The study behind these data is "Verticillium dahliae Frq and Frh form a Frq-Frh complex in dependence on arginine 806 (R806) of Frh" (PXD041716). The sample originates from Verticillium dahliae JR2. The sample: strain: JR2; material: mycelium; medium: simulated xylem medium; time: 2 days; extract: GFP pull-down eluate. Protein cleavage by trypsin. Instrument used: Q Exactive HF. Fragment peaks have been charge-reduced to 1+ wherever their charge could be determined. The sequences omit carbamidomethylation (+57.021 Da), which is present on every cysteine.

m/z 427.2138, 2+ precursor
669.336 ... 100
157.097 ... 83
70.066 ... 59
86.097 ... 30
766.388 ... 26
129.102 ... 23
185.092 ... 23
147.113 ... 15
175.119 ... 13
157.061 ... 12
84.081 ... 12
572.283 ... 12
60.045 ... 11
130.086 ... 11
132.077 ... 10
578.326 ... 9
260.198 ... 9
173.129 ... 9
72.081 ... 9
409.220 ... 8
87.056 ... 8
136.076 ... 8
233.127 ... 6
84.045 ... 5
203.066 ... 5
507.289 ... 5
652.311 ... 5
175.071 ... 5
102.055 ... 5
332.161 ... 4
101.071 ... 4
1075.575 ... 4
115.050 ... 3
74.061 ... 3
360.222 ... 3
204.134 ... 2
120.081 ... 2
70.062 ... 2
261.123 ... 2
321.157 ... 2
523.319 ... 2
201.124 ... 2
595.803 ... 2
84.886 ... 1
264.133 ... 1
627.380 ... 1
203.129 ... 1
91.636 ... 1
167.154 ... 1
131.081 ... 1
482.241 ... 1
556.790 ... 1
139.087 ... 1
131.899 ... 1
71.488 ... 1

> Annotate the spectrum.
175.119,y1
409.220,y3
572.283,y4
669.336,y5
766.388,y6
185.092,b2
321.157,y2-NH3
652.311,y5-NH3
264.133,b3-H2O
60.045,a1
157.097,a2
233.127,PY-CO internal
261.123,PY internal
332.161,PYA internal
70.066,immonium P
136.076,immonium Y

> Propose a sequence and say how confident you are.
#1 SPPYAYR [firm]

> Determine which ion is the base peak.
The annotation at m/z 669.336 is y5, which stands for the last 5 residues (PYAYR), charge 1+.

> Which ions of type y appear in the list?
y1, y3, y4, y5 and y6.

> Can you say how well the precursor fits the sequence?
Referenced to the computed m/z of 427.2138, the error is +0.1 ppm.